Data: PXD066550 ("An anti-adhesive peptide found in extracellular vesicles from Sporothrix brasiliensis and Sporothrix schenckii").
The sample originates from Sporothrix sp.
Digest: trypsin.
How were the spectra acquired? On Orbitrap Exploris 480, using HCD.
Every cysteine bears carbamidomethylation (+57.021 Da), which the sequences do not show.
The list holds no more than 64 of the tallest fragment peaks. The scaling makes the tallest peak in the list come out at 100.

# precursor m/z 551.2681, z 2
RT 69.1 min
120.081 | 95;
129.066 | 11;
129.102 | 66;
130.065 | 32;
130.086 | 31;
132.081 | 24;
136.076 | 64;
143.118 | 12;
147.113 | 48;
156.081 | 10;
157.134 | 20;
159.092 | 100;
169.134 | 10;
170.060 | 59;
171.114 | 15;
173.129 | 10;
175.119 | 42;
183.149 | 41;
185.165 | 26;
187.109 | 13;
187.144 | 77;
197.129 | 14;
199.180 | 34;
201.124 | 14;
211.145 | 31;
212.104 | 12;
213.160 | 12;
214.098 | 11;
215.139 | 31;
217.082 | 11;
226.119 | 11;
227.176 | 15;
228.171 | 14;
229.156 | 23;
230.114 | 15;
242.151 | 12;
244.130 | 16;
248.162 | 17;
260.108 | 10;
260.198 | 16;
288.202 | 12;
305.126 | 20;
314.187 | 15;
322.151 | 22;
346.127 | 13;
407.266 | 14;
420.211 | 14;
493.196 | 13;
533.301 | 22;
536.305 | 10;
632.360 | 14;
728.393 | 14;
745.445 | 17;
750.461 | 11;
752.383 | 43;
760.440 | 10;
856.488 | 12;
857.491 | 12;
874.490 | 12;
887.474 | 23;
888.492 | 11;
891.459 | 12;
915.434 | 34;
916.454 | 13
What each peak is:
F immonium	120.081
y1-H2O	129.102
y1-NH3	130.086
Y immonium	136.076
y1	147.113
W immonium	159.092
y2	260.198
a2	322.151
internal SEE	346.127
y3	407.266
internal SEEF	493.196
y4	536.305
y6	752.383
Candidate: WYSEEFLK
Confidence: firm, 99%
Alternative assignments: nothing close
Mods: none | Chemical formula: C54H72N10O15 | Mass error: +3.4 ppm | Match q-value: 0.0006 | From protein: Mitochondrial distribution and morphology protein 35 (MDM35, A0ABP0CIZ1) | Residues: 23-30 | Measured neutral mass: 1100.522 Da | Residues the ladder does not order: W1-Y2, S3-E4